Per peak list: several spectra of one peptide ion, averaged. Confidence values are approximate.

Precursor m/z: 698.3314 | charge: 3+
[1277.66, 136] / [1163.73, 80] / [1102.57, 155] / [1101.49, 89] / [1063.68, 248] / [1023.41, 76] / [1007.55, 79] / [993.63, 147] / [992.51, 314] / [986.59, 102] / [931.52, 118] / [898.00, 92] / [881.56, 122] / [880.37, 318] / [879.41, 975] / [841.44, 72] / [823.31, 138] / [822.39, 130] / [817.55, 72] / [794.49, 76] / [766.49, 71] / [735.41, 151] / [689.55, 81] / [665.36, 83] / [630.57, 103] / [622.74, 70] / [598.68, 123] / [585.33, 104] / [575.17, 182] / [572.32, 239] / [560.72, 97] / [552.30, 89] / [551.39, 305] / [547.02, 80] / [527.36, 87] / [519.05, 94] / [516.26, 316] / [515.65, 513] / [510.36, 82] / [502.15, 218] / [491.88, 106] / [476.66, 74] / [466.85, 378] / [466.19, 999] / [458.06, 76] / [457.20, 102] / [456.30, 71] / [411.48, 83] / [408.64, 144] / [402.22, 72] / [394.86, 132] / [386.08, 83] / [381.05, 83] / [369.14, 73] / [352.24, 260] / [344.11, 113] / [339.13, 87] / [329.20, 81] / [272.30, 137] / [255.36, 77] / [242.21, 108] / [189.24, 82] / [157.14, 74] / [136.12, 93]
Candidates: {"HGNEHQIDVALGSYGENPR": "99%"}
Molecular formula: C88H133N29O31
Source protein: Probable L-ascorbate-6-phosphate lactonase UlaG (ulaG, P39300)
Residues: 236-254
Protein's organism: Escherichia coli
Peak assignments:
imm(Y) 136.12
y1-H2O 157.14
y2 272.30
b6++ 352.24
y3-NH3 369.14
b7++ 408.64
b8++ 466.19
b9++ 515.65
b10++ 551.39
y5 572.32
b5 575.17
y12-H2O++ 630.57
y6 735.41
y7 822.39
y8 879.41
y8 isotope 880.37
b8 931.52
y9 992.51
y9 isotope 993.63
y10 1063.68
b10 1101.49
y12 1277.66

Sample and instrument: Sample organism: Escherichia coli. The fragmentation method was HCD. Fragment m/z values are accurate only to about 0.5.